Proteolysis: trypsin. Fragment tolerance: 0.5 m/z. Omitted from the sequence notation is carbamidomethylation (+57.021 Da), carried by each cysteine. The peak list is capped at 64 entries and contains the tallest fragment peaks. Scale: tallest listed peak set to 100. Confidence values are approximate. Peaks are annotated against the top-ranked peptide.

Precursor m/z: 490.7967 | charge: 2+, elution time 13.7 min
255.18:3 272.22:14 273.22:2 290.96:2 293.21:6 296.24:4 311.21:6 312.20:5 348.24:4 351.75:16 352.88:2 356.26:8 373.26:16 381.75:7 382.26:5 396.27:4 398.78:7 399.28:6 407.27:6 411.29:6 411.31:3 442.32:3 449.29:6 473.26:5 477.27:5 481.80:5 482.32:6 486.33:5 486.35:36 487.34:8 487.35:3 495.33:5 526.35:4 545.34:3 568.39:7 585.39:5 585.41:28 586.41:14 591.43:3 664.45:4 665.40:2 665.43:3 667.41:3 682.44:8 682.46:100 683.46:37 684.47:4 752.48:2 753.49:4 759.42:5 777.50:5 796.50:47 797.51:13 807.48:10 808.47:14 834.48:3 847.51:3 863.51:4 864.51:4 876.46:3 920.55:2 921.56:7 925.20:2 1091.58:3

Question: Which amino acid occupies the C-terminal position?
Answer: R = arginine.

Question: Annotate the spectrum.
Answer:
272.22 → y2
373.26 → y3
486.35 → y4
585.41 → y5
293.21 → y5(2+)
682.46 → y6
796.50 → y7
398.78 → y7(2+)
396.27 → b4
495.33 → b5
255.18 → y2-NH3
356.26 → y3-NH3
568.39 → y5-NH3
664.45 → y6-H2O
477.27 → b5-H2O
591.43 → b6-NH3
487.34 → y4 M+1
586.41 → y5 M+1
683.46 → y6 M+1
797.51 → y7 M+1

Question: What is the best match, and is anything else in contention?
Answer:
* AINPVLTPR (very high)